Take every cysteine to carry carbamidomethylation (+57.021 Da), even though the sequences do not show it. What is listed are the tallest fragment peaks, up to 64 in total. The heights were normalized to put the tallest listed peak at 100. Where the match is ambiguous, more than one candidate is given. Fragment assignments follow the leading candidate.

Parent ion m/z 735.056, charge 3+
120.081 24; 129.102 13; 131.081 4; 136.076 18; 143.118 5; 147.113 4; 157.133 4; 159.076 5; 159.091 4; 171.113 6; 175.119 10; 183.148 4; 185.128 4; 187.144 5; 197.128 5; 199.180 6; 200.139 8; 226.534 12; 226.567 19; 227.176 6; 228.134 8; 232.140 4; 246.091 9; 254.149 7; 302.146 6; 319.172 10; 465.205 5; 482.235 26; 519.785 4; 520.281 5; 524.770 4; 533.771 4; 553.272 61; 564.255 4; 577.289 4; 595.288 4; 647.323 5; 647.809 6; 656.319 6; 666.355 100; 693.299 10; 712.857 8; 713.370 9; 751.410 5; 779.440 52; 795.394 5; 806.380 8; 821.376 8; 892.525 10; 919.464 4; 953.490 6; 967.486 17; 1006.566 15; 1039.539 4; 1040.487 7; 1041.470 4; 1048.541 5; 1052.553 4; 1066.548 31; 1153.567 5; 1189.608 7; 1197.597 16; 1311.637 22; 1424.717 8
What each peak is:
  175.119 y1 +R
  232.140 y2 +G
  319.172 y3 +S
  482.235 y4 +Y
  553.272 y5 +A
  666.355 y6 +L
  779.440 y7 +I
  892.525 y8 +L
  1006.566 y9 +N
  159.076 b2 +GT
  751.410 b8
  967.486 b10 +TD
  1066.548 b11 +V
  1197.597 b12 +M
  1311.637 b13 +N
  656.319 b13²⁺
  1424.717 b14 +L
  712.857 b14²⁺
  302.146 y3-NH3
  465.205 y4-NH3
  254.149 b3-H2O
  1048.541 b11-H2O
  524.770 b11-H2O²⁺
  647.809 b13-NH3²⁺
  131.081 a2
  143.118 internal IG-CO
  157.133 internal LA-CO
  171.113 internal IG
  185.128 internal LA
  199.180 internal LI-CO
  200.139 internal NL-CO
  227.176 internal LI
  228.134 internal NL
  246.091 internal MN
  136.076 immonium Y
Sequence: GTIGTIHATDVMNLILAYSGR
P(correct): 50%
Other contenders: GTLGTIHATDVMNLILAYSGR 50%

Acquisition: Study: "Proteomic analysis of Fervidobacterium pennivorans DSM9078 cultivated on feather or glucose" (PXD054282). The sample comes from Fervidobacterium pennivorans DSM 9078. Conditions of this sample: strain: DSM 9078; genome: CP003260. Digest: trypsin. Recorded on Orbitrap Exploris 480.